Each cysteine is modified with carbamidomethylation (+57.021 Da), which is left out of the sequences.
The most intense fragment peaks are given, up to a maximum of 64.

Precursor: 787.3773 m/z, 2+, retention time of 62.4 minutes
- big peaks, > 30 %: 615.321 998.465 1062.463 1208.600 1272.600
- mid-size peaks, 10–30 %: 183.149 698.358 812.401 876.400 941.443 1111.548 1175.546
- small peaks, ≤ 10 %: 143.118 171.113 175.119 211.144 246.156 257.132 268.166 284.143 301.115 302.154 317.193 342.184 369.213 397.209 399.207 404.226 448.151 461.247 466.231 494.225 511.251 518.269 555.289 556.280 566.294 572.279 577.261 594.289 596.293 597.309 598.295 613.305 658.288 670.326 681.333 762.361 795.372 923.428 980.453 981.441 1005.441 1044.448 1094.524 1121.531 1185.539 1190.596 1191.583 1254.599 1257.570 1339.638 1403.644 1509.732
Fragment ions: 175.12 (y1), 246.16 (y2), 317.19 (y3), 404.23 (y4), 461.25 (y5), 518.27 (y6), 615.32 (y7), 762.36 (y8), 876.40 (y9), 1005.44 (y10), 1062.46 (y11), 1175.55 (y12), 1272.60 (y13), 1403.64 (y14), 171.11 (b2), 302.15 (b3), 399.21 (b4), 698.36 (b7), 812.40 (b8), 1257.57 (b13), 597.31 (y7-H2O), 598.30 (y7-NH3), 941.44 (y10-CH4SO), 494.23 (y10-H2O^2), 998.47 (y11-CH4SO), 1044.45 (y11-H2O), 1111.55 (y12-CH4SO), 1208.60 (y13-CH4SO), 1254.60 (y13-H2O), 1339.64 (y14-CH4SO), 284.14 (b3-H2O), 795.37 (b8-NH3), 143.12 (a2), 183.15 (int. PL-CO), 211.14 (int. PL), 268.17 (int. PLG), 301.12 (int. GEN), 342.18 (int. LMP), 397.21 (int. PLGE), 448.15 (int. GENM[+15.9949]), 511.25 (int. PLGEN), 658.29 (int. PLGENM[+15.9949])
Rank 1: GLMPLGENM[+15.9949]PGGSAAR - 99%
Mods: oxidation on M9
Elemental formula: C64H108N20O22S2
Theoretical neutral mass: 1572.7388 Da
Mass error: +0.8 ppm
Matched intensity: 89%
Bond coverage: 14 of 15
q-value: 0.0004
Neutral mass: 1572.740 Da

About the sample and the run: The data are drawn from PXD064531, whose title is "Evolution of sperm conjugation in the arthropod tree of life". Sample conditions: organism: Cuerna striata; material: spermatostyles (pooled from several males); extract: SDS-PAGE gel slice, in-gel tryptic digest; fraction: gel slice 3. Cleavage enzyme: trypsin. Mass spectrometer: Orbitrap Fusion Lumos.